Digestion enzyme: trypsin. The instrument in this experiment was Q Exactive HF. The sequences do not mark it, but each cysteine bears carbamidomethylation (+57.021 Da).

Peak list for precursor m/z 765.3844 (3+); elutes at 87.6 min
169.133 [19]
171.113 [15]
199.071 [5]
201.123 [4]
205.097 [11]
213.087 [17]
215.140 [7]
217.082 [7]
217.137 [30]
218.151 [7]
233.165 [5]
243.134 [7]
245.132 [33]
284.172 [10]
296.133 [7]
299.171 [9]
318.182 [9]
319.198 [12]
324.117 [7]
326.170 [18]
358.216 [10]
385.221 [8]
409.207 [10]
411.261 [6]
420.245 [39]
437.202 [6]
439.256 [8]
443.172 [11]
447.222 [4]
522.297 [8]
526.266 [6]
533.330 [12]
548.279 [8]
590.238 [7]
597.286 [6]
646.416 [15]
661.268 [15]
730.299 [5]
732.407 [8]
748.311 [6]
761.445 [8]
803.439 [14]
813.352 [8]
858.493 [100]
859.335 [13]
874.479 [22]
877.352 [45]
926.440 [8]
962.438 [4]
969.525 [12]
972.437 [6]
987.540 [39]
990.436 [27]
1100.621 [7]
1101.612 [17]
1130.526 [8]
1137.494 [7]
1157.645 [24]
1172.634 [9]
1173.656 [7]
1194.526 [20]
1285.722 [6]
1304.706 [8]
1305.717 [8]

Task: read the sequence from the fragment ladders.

Precursor at m/z 765.3844 and 3+, hence neutral mass 2293.131 Da.

y ladder (C-terminus first), start = water + proton (19.018):
y2 218.151: +199.133 = possibly A + K
y3 319.198: +101.047 = T
y4 420.245: +101.047 = T
y5 533.330: +113.085 = L/I
y6 646.416: +113.086 = L/I
y7 761.445: +115.029 = D
y8 858.493: +97.048 = P
y9 987.540: +129.047 = E
y10 1100.621: +113.081 = L/I
y11 1157.645: +57.024 = G
y12 1304.706: +147.061 = F
From: last y ion; to: whole peptide (MH+); difference: 989.43 = an open gap

b fragments, read from the N-terminus, starting with one proton (1.007):
b? 296.133: +295.126 = an open gap
b? 443.172: +147.039 = M(+15.99)
b? 590.238: +147.066 = F
b? 661.268: +71.030 = A
b? 748.311: +87.043 = S
b? 877.352: +129.041 = E
b? 990.436: +113.084 = L/I
b? 1137.494: +147.058 = F
b? 1194.526: +57.032 = G

That gives [295.126 Da]M(+15.99)FASELFGLEPDLLTT[199.133 Da]; these steps do not settle the rest. Each L may be isoleucine.

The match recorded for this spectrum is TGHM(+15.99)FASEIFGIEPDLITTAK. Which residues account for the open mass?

TGH accounts for the 295.126 gap (calc. 295.128).
AK accounts for the 199.133 gap (calc. 199.132).
Calculated mass 2293.130 Da; observed 2293.131 Da.

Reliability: 0.99
Peaks accounted for: 171.113 -> internal-GI, 199.071 -> internal-SE-H2O, 201.123 -> y2-NH3, 205.097 -> internal-FG, 213.087 -> b4-H2O²⁺, 215.140 -> internal-IT, 217.082 -> internal-SE, 218.151 -> y2, 243.134 -> internal-EI, 296.133 -> b3, 318.182 -> internal-IFG, 319.198 -> y3, 326.170 -> internal-PDL, 420.245 -> y4, 439.256 -> internal-PDLI, 443.172 -> b4, 447.222 -> internal-EIFG, 533.330 -> y5, 590.238 -> b5, 646.416 -> y6, 661.268 -> b6, 730.299 -> b7-H2O, 748.311 -> b7, 761.445 -> y7, 813.352 -> b8-CH4SO, 858.493 -> y8, 859.335 -> b8-H2O, 877.352 -> b8, 926.440 -> b9-CH4SO, 962.438 -> a9, 969.525 -> y9-H2O, 972.437 -> b9-H2O, 987.540 -> y9, 990.436 -> b9, 1100.621 -> y10, 1130.526 -> b11-CH4SO, 1137.494 -> b10, 1157.645 -> y11, 1194.526 -> b11, 1304.706 -> y12, 1305.717 -> y12 M+1
Apparently also in the isolation window: LMLANLAAALYTHK/2 at m/z 765.43, with 245.132 -> b2, 284.172 -> y2, 358.216 -> b3, 385.221 -> y3, 548.279 -> y4, 732.407 -> y6, 803.439 -> y7, 874.479 -> y8, 1101.612 -> y10, 1285.722 -> y12